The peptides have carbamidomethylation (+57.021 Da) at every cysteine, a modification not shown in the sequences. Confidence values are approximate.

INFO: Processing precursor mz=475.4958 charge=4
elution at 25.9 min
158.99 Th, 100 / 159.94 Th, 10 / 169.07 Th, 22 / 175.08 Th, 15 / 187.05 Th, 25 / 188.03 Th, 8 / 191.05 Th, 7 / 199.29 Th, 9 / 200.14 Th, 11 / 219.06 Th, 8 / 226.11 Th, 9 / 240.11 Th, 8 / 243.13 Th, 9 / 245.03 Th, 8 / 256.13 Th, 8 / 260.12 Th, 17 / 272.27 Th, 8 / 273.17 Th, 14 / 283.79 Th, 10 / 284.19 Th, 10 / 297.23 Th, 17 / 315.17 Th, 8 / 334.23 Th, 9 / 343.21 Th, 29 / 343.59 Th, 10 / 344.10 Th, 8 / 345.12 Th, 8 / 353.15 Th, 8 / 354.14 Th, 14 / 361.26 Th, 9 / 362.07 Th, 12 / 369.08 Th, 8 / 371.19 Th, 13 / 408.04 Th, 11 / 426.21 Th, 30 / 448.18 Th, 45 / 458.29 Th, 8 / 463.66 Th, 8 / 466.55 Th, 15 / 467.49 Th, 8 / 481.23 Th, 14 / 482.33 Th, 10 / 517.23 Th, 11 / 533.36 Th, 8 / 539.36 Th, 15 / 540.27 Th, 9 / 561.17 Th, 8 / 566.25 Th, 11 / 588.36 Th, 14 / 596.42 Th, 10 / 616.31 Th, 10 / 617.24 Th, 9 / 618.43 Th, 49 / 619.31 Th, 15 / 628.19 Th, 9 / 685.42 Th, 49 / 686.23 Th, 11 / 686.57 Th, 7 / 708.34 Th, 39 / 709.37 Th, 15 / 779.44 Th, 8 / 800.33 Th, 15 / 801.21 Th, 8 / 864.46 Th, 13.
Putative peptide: DAENQKNWLDPAKEIK (confident)
Mods: none | Calculated mass: 1897.9534 Da | Precursor mass error: +0.4 ppm | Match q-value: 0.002 | Protein match: Band 4.1-like protein 3 (EPB41L3, Q9Y2J2) | Organism: Homo sapiens
Fragment matches: 158.99 (imm W); 685.42 (y6); 448.18 (y11^3+); 343.21 (y6^2+); 187.05 (b2); 169.07 (b2-18); 260.12 (y2); 800.33 (b7); 588.36 (y5); 371.19 (y3-18); 517.23 (y4); 243.13 (y2-17); 801.21 (b7 isotope)

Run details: The sample under study is from Homo sapiens. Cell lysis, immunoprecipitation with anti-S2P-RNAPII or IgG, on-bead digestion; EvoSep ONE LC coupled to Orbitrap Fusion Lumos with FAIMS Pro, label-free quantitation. Conditions of this sample: strain: U2OS; material: cell lysate immunoprecipitate; treatment: neocarzinostatin; time: 2 h; antibody: S2P-RNAPII; extract: immunoprecipitation, on-bead digestion. Digestion of the proteins employed trypsin. MS2 spectra: HCD, acquired on Orbitrap Fusion Lumos. Fragment masses are of low resolution, good to about 0.5 m/z.